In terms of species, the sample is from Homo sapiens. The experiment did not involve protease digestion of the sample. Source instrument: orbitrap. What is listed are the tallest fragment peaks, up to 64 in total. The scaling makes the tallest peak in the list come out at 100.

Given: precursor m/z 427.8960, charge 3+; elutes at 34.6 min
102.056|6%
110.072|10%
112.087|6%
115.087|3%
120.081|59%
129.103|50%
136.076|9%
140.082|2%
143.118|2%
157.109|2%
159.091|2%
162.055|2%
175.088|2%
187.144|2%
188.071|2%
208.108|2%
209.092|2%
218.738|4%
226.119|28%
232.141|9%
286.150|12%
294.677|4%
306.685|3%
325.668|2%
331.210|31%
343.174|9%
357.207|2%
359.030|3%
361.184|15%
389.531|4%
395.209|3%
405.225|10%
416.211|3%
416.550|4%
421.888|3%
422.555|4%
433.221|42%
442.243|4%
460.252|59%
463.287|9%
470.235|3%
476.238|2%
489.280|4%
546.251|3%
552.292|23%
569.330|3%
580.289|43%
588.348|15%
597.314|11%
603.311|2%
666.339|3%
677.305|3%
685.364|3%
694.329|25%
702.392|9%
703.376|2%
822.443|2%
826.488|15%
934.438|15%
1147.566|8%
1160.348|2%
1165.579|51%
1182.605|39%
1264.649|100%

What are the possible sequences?
REFFNKEGRV
Assignment confidence: 0.99
Next best: none

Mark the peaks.
102.056  imm(E)
112.087  imm(R-NH3)
120.081  imm(F)
208.108  b3-H2O^2
286.150  b2
294.677  y5^2
331.210  y3
343.174  int. EGR
405.225  a3
421.888  parent-H2O^3
433.221  b3
442.243  y4-H2O
460.252  y4
476.238  b7^2
552.292  a4
580.289  b4
588.348  y5
666.339  a5
677.305  b5-NH3
685.364  y6-NH3
694.329  b5
702.392  y6
934.438  b7-NH3
1147.566  b9-NH3

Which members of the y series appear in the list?
y3, y4, y5 and y6.

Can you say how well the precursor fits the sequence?
The theoretical m/z is 427.8948, which gives an error of +2.8 ppm.

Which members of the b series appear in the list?
b2, b3, b4, b5 and b7.